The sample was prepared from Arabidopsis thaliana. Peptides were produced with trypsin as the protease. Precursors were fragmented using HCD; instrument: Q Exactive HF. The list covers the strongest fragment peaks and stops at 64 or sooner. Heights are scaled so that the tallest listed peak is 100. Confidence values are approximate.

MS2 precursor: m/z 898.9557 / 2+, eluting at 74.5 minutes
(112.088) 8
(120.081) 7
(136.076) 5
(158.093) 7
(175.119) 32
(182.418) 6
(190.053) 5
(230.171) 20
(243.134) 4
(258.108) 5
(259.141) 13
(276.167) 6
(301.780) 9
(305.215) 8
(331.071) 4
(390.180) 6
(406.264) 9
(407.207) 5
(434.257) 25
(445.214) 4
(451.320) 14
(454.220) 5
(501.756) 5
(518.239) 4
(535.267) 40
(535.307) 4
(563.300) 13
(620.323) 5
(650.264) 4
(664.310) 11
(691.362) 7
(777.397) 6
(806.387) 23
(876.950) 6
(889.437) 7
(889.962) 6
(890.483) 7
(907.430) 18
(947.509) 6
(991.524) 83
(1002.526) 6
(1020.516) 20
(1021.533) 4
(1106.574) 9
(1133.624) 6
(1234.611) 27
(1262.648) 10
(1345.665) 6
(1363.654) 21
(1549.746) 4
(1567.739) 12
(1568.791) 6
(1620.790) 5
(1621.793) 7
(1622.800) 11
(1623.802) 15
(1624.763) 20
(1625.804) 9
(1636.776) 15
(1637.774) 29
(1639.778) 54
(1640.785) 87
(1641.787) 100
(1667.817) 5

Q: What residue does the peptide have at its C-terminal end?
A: R = arginine.

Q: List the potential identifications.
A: {"(+304.21)-EEGADTLIEQMTR": "firm, 99%"}

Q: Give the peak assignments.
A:
mz,ion
991.524,y8
535.267,y4
175.119,y1
1234.611,y11
434.257,b1
806.387,b5
1363.654,y12
1020.516,b7
907.430,b6
1623.802,b12 M+1
259.141,y2-NH3
563.300,b2
1622.800,b12
664.310,y5
1262.648,b9
406.264,a1
305.215,intact tag
112.088,Imm-R-NH3
890.483,y7
691.362,b4
158.093,y1-NH3
889.962,precursor-H2O 2+
777.397,y6
390.180,y3-NH3
276.167,y2
407.207,y3
620.323,b3
258.108,int(EQ)
535.307,a2
243.134,int(IE)
518.239,y4-NH3

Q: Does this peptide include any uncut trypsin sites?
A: Zero missed sites.

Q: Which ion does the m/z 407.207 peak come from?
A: For m/z 407.207, the assignment is y3: the last 3 residues (MTR), charge 1+.

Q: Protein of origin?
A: 26S proteasome non-ATPase regulatory subunit 1 homolog A (RPN2A, O48844), residues 570 to 582; number of other genes with the same peptide: 5.

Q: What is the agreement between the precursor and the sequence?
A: The theoretical m/z is 898.9546, which gives an error of +1.2 ppm.